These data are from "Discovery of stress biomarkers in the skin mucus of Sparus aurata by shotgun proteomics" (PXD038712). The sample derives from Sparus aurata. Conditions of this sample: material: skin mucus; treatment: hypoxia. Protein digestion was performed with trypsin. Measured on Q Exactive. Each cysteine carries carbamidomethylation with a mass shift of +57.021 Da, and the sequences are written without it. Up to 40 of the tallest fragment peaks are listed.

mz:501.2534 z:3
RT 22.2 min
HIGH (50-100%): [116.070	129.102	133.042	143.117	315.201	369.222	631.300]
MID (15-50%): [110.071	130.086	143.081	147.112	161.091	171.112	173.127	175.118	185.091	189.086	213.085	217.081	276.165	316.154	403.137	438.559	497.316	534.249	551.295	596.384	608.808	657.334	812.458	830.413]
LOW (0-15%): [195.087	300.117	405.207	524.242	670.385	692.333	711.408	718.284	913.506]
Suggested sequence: STPDSTTTDVKPPR
Estimated confidence: very high
Mods: none
Calculated monoisotopic mass: 1500.7420 Da
Intensity explained: 33%
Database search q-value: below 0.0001
From protein: NAD-dependent protein deacylase sirtuin-6 (SIRT6, A0A1P7XN08)
Residues: 284-297
Stretches of unproven order: S1-T2, S5-T6
Identified fragments:
mz,ion
161.091,a2
175.118,y1
189.086,b2
300.117,PDS internal
369.222,y3
438.559,y12(3+)
497.316,y4
551.295,y10(2+)
596.384,y5
608.808,y11(2+)
657.334,y12(2+)
711.408,y6
812.458,y7
913.506,y8